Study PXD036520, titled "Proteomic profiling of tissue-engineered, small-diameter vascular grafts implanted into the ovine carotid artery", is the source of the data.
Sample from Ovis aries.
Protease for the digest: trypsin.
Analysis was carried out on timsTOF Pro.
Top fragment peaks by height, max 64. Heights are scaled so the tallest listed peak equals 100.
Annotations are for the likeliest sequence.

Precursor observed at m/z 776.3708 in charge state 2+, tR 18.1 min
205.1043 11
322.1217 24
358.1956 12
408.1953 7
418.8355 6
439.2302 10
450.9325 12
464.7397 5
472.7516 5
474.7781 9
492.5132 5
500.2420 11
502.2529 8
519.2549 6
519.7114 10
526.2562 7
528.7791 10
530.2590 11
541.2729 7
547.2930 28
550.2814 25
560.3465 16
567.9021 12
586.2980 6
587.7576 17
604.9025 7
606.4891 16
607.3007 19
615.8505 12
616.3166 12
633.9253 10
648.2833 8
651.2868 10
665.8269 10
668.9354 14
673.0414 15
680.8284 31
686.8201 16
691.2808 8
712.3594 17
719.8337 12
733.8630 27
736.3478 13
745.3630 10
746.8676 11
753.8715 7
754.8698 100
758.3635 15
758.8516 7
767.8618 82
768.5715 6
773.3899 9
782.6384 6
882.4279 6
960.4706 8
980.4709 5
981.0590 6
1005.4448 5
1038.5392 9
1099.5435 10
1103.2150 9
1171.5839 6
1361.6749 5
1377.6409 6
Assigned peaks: y5 = 547.29, b2 +(+43.01)-MF = 322.12, b7 = 691.28, b10 +ASR = 1005.44, b14 = 1377.64, y5-NH3 = 530.26, y7-NH3 = 773.39, y9-H2O++ = 472.75, y11-NH3 = 1099.54, y11-NH3++ = 550.28, y13-NH3++ = 607.30, y14-NH3++ = 680.83, parent-NH3++ = 767.86
Putative IDs:
#1 (+43.01)-MFGGPGTASRPSSTR, probability 35%
Precursor neutral mass: 1550.727 Da